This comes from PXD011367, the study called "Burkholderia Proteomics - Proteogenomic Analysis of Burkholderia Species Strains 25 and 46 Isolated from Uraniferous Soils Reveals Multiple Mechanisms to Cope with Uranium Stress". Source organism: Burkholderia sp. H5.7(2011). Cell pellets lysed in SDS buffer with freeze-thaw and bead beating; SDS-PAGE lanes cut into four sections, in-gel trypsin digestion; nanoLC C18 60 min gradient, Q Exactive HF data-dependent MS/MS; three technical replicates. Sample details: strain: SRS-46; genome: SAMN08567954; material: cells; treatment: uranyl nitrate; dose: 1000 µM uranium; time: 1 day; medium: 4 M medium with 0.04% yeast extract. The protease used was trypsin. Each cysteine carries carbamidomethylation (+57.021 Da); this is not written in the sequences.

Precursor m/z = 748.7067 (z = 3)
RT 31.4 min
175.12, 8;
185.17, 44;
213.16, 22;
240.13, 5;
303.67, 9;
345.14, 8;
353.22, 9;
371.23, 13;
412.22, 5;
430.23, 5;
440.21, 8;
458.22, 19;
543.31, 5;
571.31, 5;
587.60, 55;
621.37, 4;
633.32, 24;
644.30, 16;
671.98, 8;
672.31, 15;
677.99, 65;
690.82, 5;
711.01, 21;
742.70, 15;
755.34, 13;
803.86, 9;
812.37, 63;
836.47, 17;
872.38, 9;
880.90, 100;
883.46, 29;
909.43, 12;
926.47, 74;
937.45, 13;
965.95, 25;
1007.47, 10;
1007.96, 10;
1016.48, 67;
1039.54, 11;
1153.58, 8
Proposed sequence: LVTGIHNEDTIEQYRENGR
Estimated confidence: 99%
Mods: none
Chemical formula: C94H150N30O34
Calculated mass: 2243.0931 Da
Matched intensity: 66%
Bond coverage: 10 of 18
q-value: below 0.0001
Observed mass: 2243.098 Da
Residues the ladder does not order: T10-G18
Assigned peaks:
175.12, 8 <y1>;
185.17, 44 <a2>;
213.16, 22 <b2>;
240.13, 5 <unassigned>;
303.67, 9 <unassigned>;
345.14, 8 <unassigned>;
353.22, 9 <b4-H2O>;
371.23, 13 <b4>;
412.22, 5 <unassigned>;
430.23, 5 <unassigned>;
440.21, 8 <unassigned>;
458.22, 19 <unassigned>;
543.31, 5 <unassigned>;
571.31, 5 <unassigned>;
587.60, 55 <unassigned>;
621.37, 4 <b6>;
633.32, 24 <y10²⁺>;
644.30, 16 <y16³⁺>;
671.98, 8 <unassigned>;
672.31, 15 <unassigned>;
677.99, 65 <y17³⁺>;
690.82, 5 <y11²⁺>;
711.01, 21 <y18³⁺>;
742.70, 15 <precursor-H2O³⁺>;
755.34, 13 <y12²⁺>;
803.86, 9 <y13-NH3²⁺>;
812.37, 63 <y13²⁺>;
836.47, 17 <unassigned>;
872.38, 9 <y14-NH3²⁺>;
880.90, 100 <y14²⁺>;
883.46, 29 <unassigned>;
909.43, 12 <unassigned>;
926.47, 74 <unassigned>;
937.45, 13 <y15²⁺>;
965.95, 25 <y16²⁺>;
1007.47, 10 <y17-H2O²⁺>;
1007.96, 10 <y17-NH3²⁺>;
1016.48, 67 <y17²⁺>;
1039.54, 11 <unassigned>;
1153.58, 8 <unassigned>